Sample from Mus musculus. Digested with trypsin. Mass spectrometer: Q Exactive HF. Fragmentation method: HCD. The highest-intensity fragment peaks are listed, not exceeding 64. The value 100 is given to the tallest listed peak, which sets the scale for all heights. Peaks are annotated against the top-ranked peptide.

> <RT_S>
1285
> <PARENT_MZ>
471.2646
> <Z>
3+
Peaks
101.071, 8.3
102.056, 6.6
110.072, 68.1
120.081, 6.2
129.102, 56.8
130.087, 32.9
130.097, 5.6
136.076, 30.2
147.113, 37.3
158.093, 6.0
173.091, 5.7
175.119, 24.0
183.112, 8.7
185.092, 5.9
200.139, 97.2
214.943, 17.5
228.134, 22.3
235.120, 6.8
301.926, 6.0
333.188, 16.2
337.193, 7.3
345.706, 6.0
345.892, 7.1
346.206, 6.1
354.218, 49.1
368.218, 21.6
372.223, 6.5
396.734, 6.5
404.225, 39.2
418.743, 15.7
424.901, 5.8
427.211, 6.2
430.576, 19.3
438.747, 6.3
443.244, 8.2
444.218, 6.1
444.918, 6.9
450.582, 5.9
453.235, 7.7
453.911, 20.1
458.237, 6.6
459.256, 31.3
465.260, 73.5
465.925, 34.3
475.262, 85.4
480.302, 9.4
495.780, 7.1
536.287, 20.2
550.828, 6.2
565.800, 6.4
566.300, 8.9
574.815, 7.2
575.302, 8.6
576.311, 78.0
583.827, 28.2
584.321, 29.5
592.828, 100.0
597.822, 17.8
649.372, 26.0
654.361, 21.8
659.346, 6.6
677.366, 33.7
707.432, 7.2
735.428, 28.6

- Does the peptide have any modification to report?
  Negative.

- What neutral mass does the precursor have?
  (m/z − 1.00728) × 3 = 1410.772 Da.

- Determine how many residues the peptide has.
  The peptide has 13 residues.

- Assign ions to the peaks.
  y1 175.119, y3 333.188, y4 404.225, y5 475.262, y6 576.311, y7 677.366, y9^2+ 458.237, y10^2+ 536.287, y11^2+ 592.828, y12^2+ 649.372, b2 228.134, b6 735.428, b6^2+ 368.218, b7^2+ 418.743, b11^2+ 583.827, y1-NH3 158.093, y7-H2O 659.346, y11-NH3^2+ 584.321, b9-H2O^2+ 495.780, b11-H2O^2+ 574.815, b11-NH3^2+ 575.302, a2 200.139, a6 707.432, precursor-H2O^3+ 465.260, int(TA) 173.091, H immonium 110.072

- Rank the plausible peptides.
  NLLRTHTTAASAR
Est. probability: 99%

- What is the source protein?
  Phenylalanine--tRNA ligase alpha subunit (Farsa, Q8C0C7), residues 322 to 334.

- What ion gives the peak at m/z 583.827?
  The peak at m/z 583.827 is assigned to b11^2+, which represents the first 11 residues (NLLRTHTTAAS), charge 2+.